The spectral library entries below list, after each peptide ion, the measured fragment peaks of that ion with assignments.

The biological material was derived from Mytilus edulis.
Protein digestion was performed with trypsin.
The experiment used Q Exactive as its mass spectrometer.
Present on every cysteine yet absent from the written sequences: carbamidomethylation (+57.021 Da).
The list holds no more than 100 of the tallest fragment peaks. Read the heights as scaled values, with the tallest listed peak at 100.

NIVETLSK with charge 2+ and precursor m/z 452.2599
800.4458(2%)
799.4579(5%)
676.3855(41%) (y6)
658.3685(3%) (y6-18)
645.3220(3%)
640.3696(2%)
603.3358(2%)
577.3176(20%) (y5)
563.3248(2%)
559.3068(8%) (y5-18)
512.2678(2%)
490.2519(3%)
472.2395(2%)
448.2747(16%) (y4)
443.2485(2%) (IVET internal)
435.2328(6%)
425.2378(4%)
413.2016(2%)
400.2320(2%)
397.2466(1%)
358.1582(1%)
347.2273(10%) (y3)
330.1646(14%) (VET internal)
329.2180(2%) (y3-18)
327.2026(2%) (b3)
326.1694(3%)
312.1541(11%) (VET-18 internal)
302.1703(2%) (TLS internal)
293.1496(5%)
278.1530(1%)
268.1649(2%)
265.1536(5%)
249.1591(2%)
246.1806(9%)
245.0758(4%)
243.1332(2%)
234.1441(26%) (y2)
231.0967(2%) (ET internal)
229.1176(12%) (VE internal)
228.1335(13%) (b2)
217.0816(2%)
216.1335(6%) (y2-18)
215.1378(3%) (TL internal)
213.1589(2%) (IV internal)
213.0862(2%) (ET-18 internal)
201.1227(8%) (LS internal)
200.1387(100%) (a2)
197.1276(3%) (TL-18 internal)
195.1485(2%)
189.0863(3%)
187.1434(4%) (TL-28 internal)
185.1642(5%) (IV-28 internal)
183.1124(19%) (LS-18 internal)
175.1186(3%)
173.1281(2%) (LS-28 internal)
171.1486(2%)
171.0754(4%)
166.0859(1%)
155.1174(20%)
147.1123(21%) (y1)
145.0968(2%)
143.1173(2%)
141.1018(13%)
136.0754(10%)
130.0859(11%) (y1-17)
129.1019(23%) (y1-18)
129.0656(3%)
120.0806(13%)
115.0503(2%)
110.0711(5%)
104.0528(8%)
102.0550(9%) (immonium E)
101.0711(3%)
98.0240(2%)
88.0394(17%)
87.0555(9%) (a1)
86.0966(91%) (immonium L/I)
84.0809(19%) (immonium K-17)
84.0446(8%) (immonium E-18)
74.0604(10%) (immonium T)
72.0811(27%) (immonium V)
70.0655(10%)
70.0292(2%)
69.0703(3%)
How sure: 0.99

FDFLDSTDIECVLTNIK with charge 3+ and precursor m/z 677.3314
1967.5562(28%)
1273.5105(27%)
1105.7170(25%)
978.5524(23%)
976.5075(35%) (y8)
941.3649(36%)
847.4679(40%) (y7)
756.7347(20%)
697.8495(22%)
687.4307(77%) (y6)
588.3676(100%) (y5)
581.2686(24%)
475.2849(40%) (y4)
410.1694(45%) (b3)
342.2265(33%)
332.6352(19%)
311.1701(17%)
263.1010(89%) (b2)
243.1343(19%) (IE internal)
235.1056(22%) (a2)
215.6139(17%)
215.1401(16%)
201.1227(30%)
200.1394(18%)
199.1794(16%)
187.1447(18%)
183.1126(20%)
175.1185(22%)
169.0958(14%)
147.1122(22%) (y1)
How sure: 0.99

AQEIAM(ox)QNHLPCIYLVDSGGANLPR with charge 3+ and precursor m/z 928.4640
1937.9218(3%)
1745.9097(3%)
1632.8215(35%) (y15+i)
1631.8302(32%) (y15)
1522.7144(7%) (b13)
1409.6296(3%) (b12)
1404.6584(9%)
1403.6405(6%)
1375.7412(4%)
1374.7600(6%)
1293.1685(3%)
1288.6321(3%)
1261.6564(40%) (y12)
1246.5851(4%)
1244.5757(3%)
1227.5427(3%)
1210.5656(4%)
1177.5352(3%)
1152.5524(21%) (b10)
1135.5280(3%) (b10-17)
1128.5468(3%)
1125.5383(4%)
1124.5496(3%) (a10)
1098.5911(44%) (y11)
1097.5200(4%)
1092.9995(3%)
1088.5540(9%) (b10-64)
1085.4922(3%)
1081.5146(9%)
1080.5641(3%)
1054.5197(7%)
1053.5156(3%)
1041.4637(3%)
1039.4672(6%) (b9)
1037.5099(7%)
1036.9935(3%)
990.4934(7%)
985.5074(73%) (y10)
969.4680(10%)
968.9900(4%)
968.4557(4%)
967.4928(3%) (y10-18)
953.4477(10%)
915.4574(3%)
907.4423(4%)
893.3895(3%)
889.4502(3%)
886.4380(100%) (y9)
870.4031(3%)
869.4260(3%)
840.3751(4%)
834.8890(3%) (b14-17^2)
829.3945(7%)
825.4277(3%)
824.4117(9%)
812.3842(3%)
773.7090(3%)
771.4120(76%) (y8)
761.8636(4%) (b13^2)
752.3658(3%)
747.8671(3%)
739.3634(3%)
711.3275(14%)
705.3160(13%) (b12^2)
702.3600(3%)
697.3057(3%)
684.3819(27%) (y7)
683.3384(4%)
673.8135(3%)
660.3121(7%) (b6)
659.8150(3%)
648.3220(4%)
647.3271(12%) (PCIYL internal)
640.2857(8%)
627.3605(9%) (y6)
619.3290(7%)
615.2703(3%)
598.2418(3%)
577.2769(3%)
570.3358(3%) (y5)
534.2390(8%) (PCIY internal)
533.3085(10%)
506.2435(3%)
499.2928(3%) (y4)
442.2297(9%) (b4)
385.2578(4%) (y3)
371.1761(12%) (LPC internal)
343.1797(3%)
329.1468(26%) (b3)
318.1551(3%)
312.1196(3%) (b3-17)
278.1132(7%)
277.1545(11%) (y5-17^2)
272.1720(14%) (y2)
258.0901(7%) (PC internal)
255.1452(8%) (y2-17)
250.1192(4%)
249.1613(3%)
218.1503(4%)
200.1031(30%) (b2)
How sure: 0.90

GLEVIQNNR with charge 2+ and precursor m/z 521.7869
910.4291(7%)
895.4146(4%)
872.4600(27%) (y7)
870.4434(6%)
854.4489(6%) (y7-18)
831.4007(6%)
779.3263(6%)
771.3790(14%)
743.4152(39%) (y6)
735.3757(4%)
718.3236(7%)
670.3451(9%)
669.3421(6%)
650.8155(8%)
644.3461(65%) (y5)
632.3323(5%)
627.3199(4%) (y5-17)
622.2921(7%)
614.3198(6%)
597.3383(8%)
593.2828(4%)
589.2851(5%)
552.2626(6%)
531.2625(46%) (y4)
514.2377(13%) (y4-17)
513.2496(4%) (y4-18)
482.3073(14%)
470.2298(6%)
460.2390(4%)
456.2139(4%)
455.5456(5%)
437.2397(4%)
434.5482(5%)
434.2117(5%)
428.2611(16%)
403.2043(15%) (y3)
399.2238(6%) (b4)
395.1937(5%)
386.1809(6%) (y3-17)
371.2294(4%) (a4)
369.2241(15%)
342.1288(10%)
331.1985(4%)
300.1548(29%) (b3)
289.1615(4%) (y2)
246.1808(7%)
244.1652(6%)
244.1291(5%)
243.1336(4%)
242.1496(5%)
237.1232(5%)
235.1438(5%)
233.1123(4%)
229.1544(4%)
229.1177(6%)
227.1018(9%)
226.1181(5%)
216.0977(5%)
215.1387(4%)
204.1343(6%)
201.1228(14%)
200.1400(4%)
199.1437(18%)
199.1073(13%)
193.0970(4%)
189.0684(5%)
187.1070(4%)
187.0707(6%)
186.1230(9%)
185.1646(4%)
183.1120(11%)
180.1013(5%)
175.1186(19%) (y1)
173.1282(5%)
173.0918(15%)
171.1489(46%)
171.1125(53%) (b2)
159.0761(11%)
158.0923(4%) (y1-17)
147.1126(22%)
147.0586(5%)
145.0967(10%)
143.1176(82%) (a2)
141.0655(9%)
136.0756(29%)
130.0861(17%)
129.1021(56%)
120.0809(16%)
118.0859(6%)
110.0712(14%)
104.0529(20%)
102.0550(28%) (immonium E)
101.0711(10%) (immonium Q)
88.0395(5%)
87.0554(8%) (immonium N)
86.0967(100%) (immonium L/I)
84.0811(37%)
84.0447(20%) (immonium E-18)
74.0605(8%)
73.0846(4%)
How sure: 0.99

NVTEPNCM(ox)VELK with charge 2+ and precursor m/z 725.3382
1237.5481(9%)
1236.5613(18%) (y10)
1198.5681(4%)
1172.5577(19%) (y10-64)
1135.5079(8%) (y9)
1134.5826(3%)
1133.5662(1%)
1117.5203(5%)
1116.5458(1%)
1087.5129(3%)
1072.4972(3%)
1071.5090(7%) (y9-64)
1070.5188(2%)
1053.4930(4%)
1006.4651(56%) (y8)
994.4369(1%)
989.4369(4%) (y8-17)
988.4564(1%) (y8-18)
942.4680(52%) (y8-64)
925.4367(3%)
913.3776(1%)
910.4255(2%)
909.4080(6%) (y7)
861.3465(2%)
860.3564(8%)
848.3293(1%)
845.4093(4%) (y7-64)
832.3677(3%)
828.3911(2%)
795.3708(7%) (y6)
747.2757(11%) (PNCM(ox)VE internal)
731.3703(5%) (y6-64)
701.2751(1%)
683.2778(5%)
668.8167(1%)
668.3251(2%)
636.3301(1%)
635.3403(2%) (y5)
619.2302(1%)
618.2369(9%) (PNCM(ox)V internal)
601.2112(1%)
590.2421(2%)
571.3463(2%) (y5-64)
554.2365(2%)
539.1901(1%)
536.1791(1%) (CM(ox)VE internal)
519.1662(8%) (PNCM(ox) internal)
503.7368(24%) (y8^2)
488.3055(5%) (y4)
471.7368(5%) (y8-64^2)
455.1663(4%)
426.1944(5%) (b4-18)
407.1396(1%) (CM(ox)V internal)
389.2390(4%) (y3)
379.2079(6%)
372.1321(8%) (PNC internal)
371.2273(6%) (y3-18)
364.1598(1%)
340.1501(4%)
323.1338(3%)
315.1646(10%) (b3)
312.1534(4%)
298.1355(2%) (b3-17)
297.1544(24%) (b3-18)
281.1122(1%)
280.1281(5%)
279.1446(1%)
275.0807(1%) (NC internal)
266.1230(1%)
260.1960(8%) (y2)
256.1281(3%)
251.1487(14%)
244.1646(1%)
234.1227(7%)
231.0968(8%) (TE internal)
223.1545(3%)
214.1178(38%) (b2)
213.0861(3%) (TE-18 internal)
212.1018(4%) (PN internal)
203.1021(8%) (TE-28 internal)
201.1221(1%) (VT internal)
197.0911(5%) (b2-17)
193.0963(2%)
186.1229(100%) (a2)
185.0916(1%)
169.0968(17%)
167.0806(3%)
166.0606(9%)
147.1123(11%) (y1)
141.1017(17%)
140.0698(3%)
136.0753(4%)
133.0601(2%)
133.0426(2%) (immonium C(cam))
130.0862(7%) (y1-17)
129.1019(12%) (y1-18)
127.0862(12%)
110.0710(9%)
102.0550(3%) (immonium E)
101.0709(2%)
How sure: 0.99

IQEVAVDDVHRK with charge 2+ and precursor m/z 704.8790
1296.6447(3%)
1295.6108(4%)
1279.6639(3%)
1278.6475(3%) (y11-17)
1219.4945(2%)
1167.6066(98%) (y10)
1164.5648(8%)
1150.5682(9%) (y10-17)
1149.5957(14%) (y10-18)
1040.5081(3%)
1039.5488(34%)
1038.5627(50%) (y9)
1021.5138(3%)
939.4957(100%) (y8)
939.3084(3%)
922.4622(4%) (y8-17)
921.4787(3%) (y8-18)
910.4625(7%)
877.4129(4%)
868.4584(46%) (y7)
850.4391(3%)
811.3973(15%)
793.3915(2%)
769.3906(44%) (y6)
752.3646(3%) (y6-17)
740.3597(7%)
687.3536(7%)
654.3648(43%) (y5)
648.3317(13%) (y11^2)
641.2955(3%)
639.8224(22%) (y11-17^2)
639.3325(20%) (y11-18^2)
630.8154(3%)
630.3094(2%)
584.3037(9%) (y10^2)
582.7934(2%)
575.2885(8%)
541.2953(3%) (b5)
539.3380(41%) (y4)
532.2245(4%)
527.1740(2%)
526.2684(3%)
519.7856(11%) (y9^2)
496.2784(2%)
470.2544(12%) (b4)
441.2824(2%)
440.2687(14%) (y3)
440.2153(2%)
435.1652(2%)
428.2095(9%) (QEVA internal)
423.2428(3%) (y3-17)
411.2439(7%)
411.1849(9%)
410.1992(2%)
410.1158(22%)
383.1754(7%)
371.1903(61%) (b3)
366.1457(25%)
363.1140(7%)
357.1745(10%) (QEV internal)
354.1646(3%) (b3-17)
340.1486(10%)
339.1631(3%) (QEV-18 internal)
339.0774(79%)
322.0492(14%)
321.0669(21%)
303.2113(11%) (y2)
300.1531(3%) (EVA internal)
295.1099(37%)
267.1148(35%)
258.1075(20%) (QE internal)
245.1297(4%)
242.1486(77%) (b2)
241.0807(4%)
240.0967(3%) (QE-18 internal)
232.0739(45%)
230.1107(6%) (QE-28 internal)
229.1164(3%) (EV internal)
225.1226(19%) (b2-17)
219.1116(26%)
217.1360(12%)
215.0466(9%)
214.1539(6%) (a2)
213.0297(2%)
208.0955(8%)
204.0788(16%)
201.1232(3%) (EV-28 internal)
179.0476(47%)
175.1172(4%)
171.1120(2%) (VA internal)
169.1323(9%)
162.0210(4%)
136.0752(12%)
133.0422(18%)
131.1175(37%)
129.1011(2%) (y1-18)
116.0160(2%)
115.0864(2%)
110.0709(3%) (immonium H)
101.0707(2%) (immonium Q)
How sure: 0.99